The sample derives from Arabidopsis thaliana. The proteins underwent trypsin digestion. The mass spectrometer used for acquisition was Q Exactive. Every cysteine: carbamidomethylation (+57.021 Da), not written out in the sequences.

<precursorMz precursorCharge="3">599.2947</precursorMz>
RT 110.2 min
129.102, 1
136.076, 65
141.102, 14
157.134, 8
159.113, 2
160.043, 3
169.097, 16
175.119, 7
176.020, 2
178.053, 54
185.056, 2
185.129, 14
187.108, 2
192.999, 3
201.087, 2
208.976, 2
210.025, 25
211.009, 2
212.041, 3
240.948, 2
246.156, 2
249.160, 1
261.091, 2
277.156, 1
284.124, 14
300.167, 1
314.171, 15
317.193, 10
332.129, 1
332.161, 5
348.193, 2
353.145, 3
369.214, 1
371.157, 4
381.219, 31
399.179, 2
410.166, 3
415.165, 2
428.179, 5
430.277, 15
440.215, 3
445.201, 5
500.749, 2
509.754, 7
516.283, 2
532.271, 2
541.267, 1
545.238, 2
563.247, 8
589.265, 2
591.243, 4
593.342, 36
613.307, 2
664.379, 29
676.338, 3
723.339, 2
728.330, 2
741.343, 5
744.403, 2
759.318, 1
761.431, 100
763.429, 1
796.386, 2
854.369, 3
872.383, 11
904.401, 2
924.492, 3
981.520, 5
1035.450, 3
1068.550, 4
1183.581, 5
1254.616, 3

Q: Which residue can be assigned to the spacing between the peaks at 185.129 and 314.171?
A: gap=129.042; residue=glutamate (E); residue mass=129.043

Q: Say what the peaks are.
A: 136.076 Y immonium; 141.102 int(PA-CO); 157.134 a2+; 169.097 int(PA); 175.119 y1+; 185.129 b2+; 201.087 int(AE); 246.156 y2+; 249.160 int(YL-CO); 261.091 int(EM); 277.156 int(YL); 284.124 int(PAD); 300.167 y3-NH3+; 314.171 b3+; 317.193 y3+; 332.129 int(AEM); 332.161 int(YPA); 348.193 int(AYL); 371.157 int(PADS); 381.219 y7++; 415.165 int(MPAD); 428.179 int(PADSG); 430.277 y4+; 516.283 int(PAYLA); 591.243 int(PADSGY); 593.342 y5+; 613.307 b6+; 664.379 y6+; 676.338 y13++; 728.330 b7+; 744.403 y7-NH3+; 761.431 y7+; 854.369 b9-H2O+; 872.383 b9+; 924.492 y8+; 981.520 y9+; 1035.450 b10+; 1068.550 y10+; 1183.581 y11+; 1254.616 y12+

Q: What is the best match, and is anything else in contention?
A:
#1 LAEMPADSGYPAYLAAR (prob. 99%)